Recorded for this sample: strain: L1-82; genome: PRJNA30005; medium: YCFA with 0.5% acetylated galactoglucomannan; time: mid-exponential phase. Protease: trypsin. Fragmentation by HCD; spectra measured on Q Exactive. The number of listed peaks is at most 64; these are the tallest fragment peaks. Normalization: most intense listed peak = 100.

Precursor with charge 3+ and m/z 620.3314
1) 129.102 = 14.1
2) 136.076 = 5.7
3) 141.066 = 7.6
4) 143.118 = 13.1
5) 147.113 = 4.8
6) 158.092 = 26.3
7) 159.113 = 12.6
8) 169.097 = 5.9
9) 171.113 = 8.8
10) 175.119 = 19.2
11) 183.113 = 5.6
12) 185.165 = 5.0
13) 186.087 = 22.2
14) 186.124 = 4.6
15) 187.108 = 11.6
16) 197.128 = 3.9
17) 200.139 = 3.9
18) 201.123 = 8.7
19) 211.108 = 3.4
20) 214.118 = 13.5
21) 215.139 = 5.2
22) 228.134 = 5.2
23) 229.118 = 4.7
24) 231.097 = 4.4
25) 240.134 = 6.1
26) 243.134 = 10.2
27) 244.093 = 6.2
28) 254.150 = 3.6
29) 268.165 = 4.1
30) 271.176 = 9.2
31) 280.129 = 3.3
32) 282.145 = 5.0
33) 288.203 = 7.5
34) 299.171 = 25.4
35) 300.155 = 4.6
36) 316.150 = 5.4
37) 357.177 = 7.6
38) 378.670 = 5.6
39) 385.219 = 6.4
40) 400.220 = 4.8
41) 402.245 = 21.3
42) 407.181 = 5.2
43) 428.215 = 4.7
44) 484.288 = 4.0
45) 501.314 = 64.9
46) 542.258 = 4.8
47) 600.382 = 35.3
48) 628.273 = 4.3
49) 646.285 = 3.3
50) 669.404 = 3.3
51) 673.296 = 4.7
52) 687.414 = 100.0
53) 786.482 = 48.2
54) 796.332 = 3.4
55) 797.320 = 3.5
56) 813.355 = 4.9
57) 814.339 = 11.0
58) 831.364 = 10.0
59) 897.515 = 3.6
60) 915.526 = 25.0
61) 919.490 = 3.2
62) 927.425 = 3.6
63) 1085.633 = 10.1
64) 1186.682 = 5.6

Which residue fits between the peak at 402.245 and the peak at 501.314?
Spacing 99.069 -> valine (V), residue mass 99.068.

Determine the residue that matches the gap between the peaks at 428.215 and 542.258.
Delta = 114.043; match: asparagine (N) (residue mass 114.043).

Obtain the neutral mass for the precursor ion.
Computed: 1857.972 Da. Method: (m/z − 1.00728) × 3.

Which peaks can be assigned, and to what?
y1 175.119
y2 288.203
y3 402.245
y4 501.314
y5 600.382
y6 687.414
y7 786.482
y8 915.526
y10 1085.633
y11 1186.682
b2 186.087
b3 299.171
b4 428.215
b5 542.258
b6 673.296
b8 831.364
y3-NH3 385.219
y4-NH3 484.288
y6-H2O 669.404
y8-H2O 897.515
b3-NH3 282.145
b8-H2O 813.355
b8-NH3 814.339
b9-NH3 927.425
a2 158.092
a3 271.176
a4 400.220
internal GL-CO 143.118
internal VS-CO 159.113
internal VS-H2O 169.097
internal GL 171.113
internal VN-CO 186.124
internal VS 187.108
internal NI-CO 200.139
internal EV-CO 201.123
internal EV-H2O 211.108
internal VN 214.118
internal IE-CO 215.139
internal NI 228.134
internal EV 229.118
internal IE 243.134
internal EN 244.093
internal GLE 300.155
internal EVS 316.150
internal IEN 357.177

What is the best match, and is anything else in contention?
NAIENMTGLEVSVVNIR
Certainty: almost certain